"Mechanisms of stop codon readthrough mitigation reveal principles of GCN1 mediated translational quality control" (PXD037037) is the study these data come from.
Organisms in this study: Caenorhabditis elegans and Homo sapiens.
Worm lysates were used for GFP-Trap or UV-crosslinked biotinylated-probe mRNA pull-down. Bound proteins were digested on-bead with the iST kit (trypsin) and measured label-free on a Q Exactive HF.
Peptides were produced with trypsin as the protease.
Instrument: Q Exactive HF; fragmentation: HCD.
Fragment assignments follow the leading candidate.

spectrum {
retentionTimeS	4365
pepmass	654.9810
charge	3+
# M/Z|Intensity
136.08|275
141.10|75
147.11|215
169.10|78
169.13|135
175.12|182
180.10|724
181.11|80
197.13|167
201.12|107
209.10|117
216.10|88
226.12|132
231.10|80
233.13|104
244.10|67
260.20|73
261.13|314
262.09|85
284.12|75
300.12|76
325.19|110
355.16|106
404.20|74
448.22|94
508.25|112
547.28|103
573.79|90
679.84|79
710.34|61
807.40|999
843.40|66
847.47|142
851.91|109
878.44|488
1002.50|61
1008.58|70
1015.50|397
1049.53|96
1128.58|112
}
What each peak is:
  175.12 y1 +R
  448.22 y4 +SGE
  547.28 y5 +V
  710.34 y6 +Y
  807.40 y7 +P
  404.20 y7++
  878.44 y8 +A
  1015.50 y9 +H
  508.25 y9++
  1128.58 y10 +I
  679.84 y12++ +TE
  851.91 y15++ +NTE
  261.13 b2 +IM(ox)
  216.10 y4-NH3++
  843.40 y15-NH3++
  197.13 b2-CH4SO
  233.13 a2
  141.10 internal AP-CO
  169.10 internal AP
  181.11 internal HA-CO
  209.10 internal HA
  231.10 internal TE
  262.09 internal M(ox)N
  136.08 imm(Y)
Leading candidate: IM(ox)NTETEIHAPYVSGER - 0.99
Modifications: oxidation on M2
Calculated mass: 1961.9153 Da
Mass error: +3.0 ppm
Intensity explained: 66%
Measured neutral mass: 1961.921 Da